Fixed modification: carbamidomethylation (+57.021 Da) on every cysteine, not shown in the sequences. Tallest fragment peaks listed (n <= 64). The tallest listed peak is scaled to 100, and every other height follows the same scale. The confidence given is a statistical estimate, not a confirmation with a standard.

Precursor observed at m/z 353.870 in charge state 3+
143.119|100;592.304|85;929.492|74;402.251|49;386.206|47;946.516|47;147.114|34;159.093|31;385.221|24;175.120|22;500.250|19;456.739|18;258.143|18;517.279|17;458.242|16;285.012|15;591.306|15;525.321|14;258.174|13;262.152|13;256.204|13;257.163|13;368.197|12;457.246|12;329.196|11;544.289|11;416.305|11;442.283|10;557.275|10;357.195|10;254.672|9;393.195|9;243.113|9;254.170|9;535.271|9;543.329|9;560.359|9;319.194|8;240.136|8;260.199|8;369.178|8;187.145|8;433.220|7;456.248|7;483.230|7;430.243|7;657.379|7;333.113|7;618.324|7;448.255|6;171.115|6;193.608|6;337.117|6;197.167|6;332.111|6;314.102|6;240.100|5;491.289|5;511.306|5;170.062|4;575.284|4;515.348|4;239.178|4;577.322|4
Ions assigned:
- y1, 147.114
- y4, 517.279
- y5, 618.324
- y7, 946.516
- b2, 256.204
- b3, 442.283
- b4, 543.329
- b5, 657.379
- b5(2+), 329.196
- b7(2+), 457.246
- y2-18, 257.163
- y2-17, 258.143
- y3-18, 385.221
- y3-17, 386.206
- y3-17(2+), 193.608
- y4-17, 500.250
- y7-17, 929.492
- b2-17, 239.178
- b4-18, 525.321
- int. K[Methyl]WTN, 544.289
- immonium W, 159.093
Putative peptide: LK[Methyl]WTNQQK [strong, 90%]
Modifications: methylation on K2; Chemical formula: C48H78N14O13; Monoisotopic mass: 1058.5873 Da; Explained intensity: 42%; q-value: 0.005; Organism: Homo sapiens; Measured neutral mass: 1058.588 Da; Stretches of unproven order: none

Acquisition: The biological source of the sample is Homo sapiens. The protein sample was treated with trypsin for digestion.